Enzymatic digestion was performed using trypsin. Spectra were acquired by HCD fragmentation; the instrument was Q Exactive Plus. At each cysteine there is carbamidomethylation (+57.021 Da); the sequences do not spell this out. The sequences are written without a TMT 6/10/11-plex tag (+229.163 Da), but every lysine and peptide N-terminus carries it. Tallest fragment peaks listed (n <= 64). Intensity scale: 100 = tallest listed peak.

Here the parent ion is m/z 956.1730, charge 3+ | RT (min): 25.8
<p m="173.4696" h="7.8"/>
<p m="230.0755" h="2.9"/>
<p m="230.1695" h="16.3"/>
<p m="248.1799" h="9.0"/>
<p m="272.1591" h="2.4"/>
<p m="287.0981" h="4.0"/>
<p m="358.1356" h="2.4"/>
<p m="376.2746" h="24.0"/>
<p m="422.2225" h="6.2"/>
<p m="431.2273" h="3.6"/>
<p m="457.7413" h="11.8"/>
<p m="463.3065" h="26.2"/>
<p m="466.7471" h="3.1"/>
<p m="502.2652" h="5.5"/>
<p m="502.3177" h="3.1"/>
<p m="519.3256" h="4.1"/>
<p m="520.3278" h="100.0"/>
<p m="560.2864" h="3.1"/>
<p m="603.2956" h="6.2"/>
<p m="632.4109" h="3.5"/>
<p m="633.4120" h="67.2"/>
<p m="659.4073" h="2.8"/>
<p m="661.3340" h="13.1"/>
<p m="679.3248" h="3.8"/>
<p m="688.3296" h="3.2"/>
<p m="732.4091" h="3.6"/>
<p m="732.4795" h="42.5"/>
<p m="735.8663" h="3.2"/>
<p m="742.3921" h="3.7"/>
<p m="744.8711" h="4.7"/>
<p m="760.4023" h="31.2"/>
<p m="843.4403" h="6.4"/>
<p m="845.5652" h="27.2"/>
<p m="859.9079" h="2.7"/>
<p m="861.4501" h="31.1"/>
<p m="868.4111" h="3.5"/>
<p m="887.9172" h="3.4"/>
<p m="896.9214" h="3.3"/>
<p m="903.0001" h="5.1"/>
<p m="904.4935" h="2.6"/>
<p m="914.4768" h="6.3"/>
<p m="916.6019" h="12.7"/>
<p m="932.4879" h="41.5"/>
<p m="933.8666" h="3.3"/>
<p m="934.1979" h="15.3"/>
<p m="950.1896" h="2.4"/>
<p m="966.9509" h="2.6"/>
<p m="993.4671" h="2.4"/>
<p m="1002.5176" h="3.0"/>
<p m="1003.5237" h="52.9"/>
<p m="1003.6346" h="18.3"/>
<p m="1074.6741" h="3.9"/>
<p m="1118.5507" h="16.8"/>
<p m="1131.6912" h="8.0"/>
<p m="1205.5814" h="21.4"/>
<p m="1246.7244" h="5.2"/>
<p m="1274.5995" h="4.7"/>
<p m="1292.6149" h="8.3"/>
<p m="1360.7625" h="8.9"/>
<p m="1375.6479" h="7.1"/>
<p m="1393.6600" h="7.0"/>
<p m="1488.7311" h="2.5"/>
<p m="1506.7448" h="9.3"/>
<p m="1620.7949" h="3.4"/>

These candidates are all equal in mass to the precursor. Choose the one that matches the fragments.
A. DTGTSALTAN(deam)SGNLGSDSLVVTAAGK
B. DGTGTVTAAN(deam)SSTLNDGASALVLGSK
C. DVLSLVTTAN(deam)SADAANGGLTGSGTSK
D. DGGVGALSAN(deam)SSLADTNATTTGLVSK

B, i.e. DGTGTVTAAN(deam)SSTLNDGASALVLGSK.

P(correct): 99%
Identified fragments: int. ND = 230.0755, tag ion = 230.1695, int. VTA = 272.1591, int. NDG = 287.0981, int. NDGA = 358.1356, y(1) = 376.2746, y(2) = 463.3065, y(8)^2 = 502.3177, y(3) = 520.3278, b(4) = 560.2864, y(4) = 633.4120, b(5) = 661.3340, a(6) = 732.4091, y(5) = 732.4795, b(6)-H2O = 742.3921, b(6) = 760.4023, b(7)-H2O = 843.4403, y(6) = 845.5652, b(7) = 861.4501, a(8) = 904.4935, b(8)-H2O = 914.4768, y(7) = 916.6019, b(8) = 932.4879, b(9) = 1003.5237, y(8) = 1003.6346, y(9) = 1074.6741, b(10) = 1118.5507, y(10) = 1131.6912, b(11) = 1205.5814, y(11) = 1246.7244, b(12)-H2O = 1274.5995, b(12) = 1292.6149, y(12) = 1360.7625, b(13)-H2O = 1375.6479, b(13) = 1393.6600, b(14)-H2O = 1488.7311, b(14) = 1506.7448, b(15) = 1620.7949